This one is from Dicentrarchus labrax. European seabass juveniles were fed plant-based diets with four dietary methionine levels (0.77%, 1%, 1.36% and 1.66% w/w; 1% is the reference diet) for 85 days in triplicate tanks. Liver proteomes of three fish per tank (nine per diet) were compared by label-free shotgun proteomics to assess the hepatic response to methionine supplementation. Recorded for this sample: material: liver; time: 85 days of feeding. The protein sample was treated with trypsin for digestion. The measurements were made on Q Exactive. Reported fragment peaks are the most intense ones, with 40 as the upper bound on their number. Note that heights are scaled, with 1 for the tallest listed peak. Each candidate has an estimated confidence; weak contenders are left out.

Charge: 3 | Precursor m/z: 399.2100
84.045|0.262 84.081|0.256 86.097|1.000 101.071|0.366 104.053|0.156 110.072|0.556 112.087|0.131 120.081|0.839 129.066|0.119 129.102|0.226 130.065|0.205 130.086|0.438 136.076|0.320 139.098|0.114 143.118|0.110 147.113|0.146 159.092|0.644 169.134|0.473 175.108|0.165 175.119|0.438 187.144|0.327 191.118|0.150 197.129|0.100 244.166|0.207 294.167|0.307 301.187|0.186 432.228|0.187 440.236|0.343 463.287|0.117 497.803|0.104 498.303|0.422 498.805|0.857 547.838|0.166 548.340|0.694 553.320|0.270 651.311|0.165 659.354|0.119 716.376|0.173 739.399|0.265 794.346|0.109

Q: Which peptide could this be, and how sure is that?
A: RHWGGGIMGPK
Estimated confidence: very high
Lower-ranked matches: none found

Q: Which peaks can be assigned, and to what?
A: K-NH3 immonium (84.081) | L/I immonium (86.097) | M immonium (104.053) | H immonium (110.072) | R-NH3 immonium (112.087) | y1-H2O (129.102) | y1-NH3 (130.086) | y1 (147.113) | W immonium (159.092) | y2 (244.166) | b2 (294.167) | y3 (301.187) | y4 (432.228) | b6 (651.311) | y7 (659.354) | y8 (716.376)

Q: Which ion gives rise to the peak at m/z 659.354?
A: Identity of m/z 659.354: y7 - the last 7 residues (GGIMGPK), charge 1+.

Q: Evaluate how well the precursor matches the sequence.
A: m/z (calc) = 399.2100; error = +0.1 ppm.